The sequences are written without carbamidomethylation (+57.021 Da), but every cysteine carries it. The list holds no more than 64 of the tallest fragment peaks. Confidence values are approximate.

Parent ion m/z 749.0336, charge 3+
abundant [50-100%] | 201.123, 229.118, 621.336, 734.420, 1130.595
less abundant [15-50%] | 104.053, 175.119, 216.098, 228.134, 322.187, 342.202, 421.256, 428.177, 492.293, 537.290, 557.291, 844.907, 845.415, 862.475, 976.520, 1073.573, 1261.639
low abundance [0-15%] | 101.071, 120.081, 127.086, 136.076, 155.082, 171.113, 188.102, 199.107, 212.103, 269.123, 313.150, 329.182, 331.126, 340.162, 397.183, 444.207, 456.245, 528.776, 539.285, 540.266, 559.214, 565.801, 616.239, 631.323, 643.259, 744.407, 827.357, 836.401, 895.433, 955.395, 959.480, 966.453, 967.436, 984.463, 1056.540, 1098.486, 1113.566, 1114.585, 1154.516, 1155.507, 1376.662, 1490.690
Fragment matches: 175.119: y(1) +R | 322.187: y(2) +F | 421.256: y(3) +V | 492.293: y(4) +A | 621.336: y(5) +E | 734.420: y(6) +L | 862.475: y(7) +Q | 976.520: y(8) +N | 1073.573: y(9) +P | 537.290: y(9)++ | 1130.595: y(10) +G | 565.801: y(10)++ | 1261.639: y(11) +M | 631.323: y(11)++ | 1376.662: y(12) +D | 844.907: y(15)++ +PTN | 895.433: y(16)++ +T | 229.118: b(2) +DL | 342.202: b(3) +I | 456.245: b(4) +N | 557.291: b(5) +T | 984.463: b(9) | 1056.540: y(9)-NH3 | 528.776: y(9)-NH3++ | 1113.566: y(10)-NH3 | 836.401: y(15)-NH3++ | 539.285: b(5)-H2O | 540.266: b(5)-NH3 | 966.453: b(9)-H2O | 967.436: b(9)-NH3 | 1098.486: b(10)-NH3 | 1154.516: b(11)-H2O | 1155.507: b(11)-NH3 | 201.123: a(2) | 127.086: int(GP-CO) | 155.082: int(GP) | 171.113: int(AV) | 188.102: int(NT-CO) | 199.107: int(TP) | 212.103: int(PN) | 216.098: int(NT) | 228.134: int(IN) | 269.123: int(GPN) | 313.150: int(NTP) | 329.182: int(INT) | 331.126: int(TND) | 340.162: int(PNQ) | 397.183: int(GPNQ) | 428.177: int(PTND) | 616.239: int(PTNDMG) | 101.071: imm(Q) | 104.053: imm(M) | 120.081: imm(F) | 845.415: y(15)++ M+1
Best match: DLINTPTNDMGPNQLEAVFR, almost certain
Modified residues: none
Molecular formula: C96H153N27O33S
Calculated monoisotopic mass: 2244.0845 Da
Bonds covered: 16 of 19
Measured neutral mass: 2244.079 Da
Stretches of unproven order: D1-L2, P6-N8

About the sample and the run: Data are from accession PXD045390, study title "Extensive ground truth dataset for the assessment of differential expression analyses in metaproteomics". Enzyme used for proteolysis: trypsin. Tandem mass spectra were obtained on Orbitrap Exploris 480 by means of HCD fragmentation.